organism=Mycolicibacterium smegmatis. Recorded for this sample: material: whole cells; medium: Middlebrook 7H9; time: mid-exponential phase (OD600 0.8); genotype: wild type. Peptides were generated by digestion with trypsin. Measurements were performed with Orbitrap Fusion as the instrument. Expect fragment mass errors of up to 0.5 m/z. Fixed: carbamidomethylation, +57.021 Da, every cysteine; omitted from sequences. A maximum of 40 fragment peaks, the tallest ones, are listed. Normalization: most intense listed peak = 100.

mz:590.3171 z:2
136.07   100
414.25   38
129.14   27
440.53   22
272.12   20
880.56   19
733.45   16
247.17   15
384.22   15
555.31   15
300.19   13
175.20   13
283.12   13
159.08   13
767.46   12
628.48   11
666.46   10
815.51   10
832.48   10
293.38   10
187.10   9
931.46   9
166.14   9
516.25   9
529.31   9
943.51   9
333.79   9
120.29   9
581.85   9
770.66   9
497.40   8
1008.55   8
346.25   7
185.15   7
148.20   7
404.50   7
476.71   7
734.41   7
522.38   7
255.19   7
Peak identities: 175.20 = y1; 414.25 = y4; 529.31 = y5; 666.46 = y6; 333.79 = y6^2+; 767.46 = y7; 880.56 = y8; 497.40 = y9^2+; 300.19 = b2; 272.12 = a2
Top hit: WLLTHDPAAR (almost certain)
Elemental formula: C54H82N16O14 | Cleavages seen: 7 of 9 | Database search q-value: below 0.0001 | Precursor neutral mass: 1178.620 Da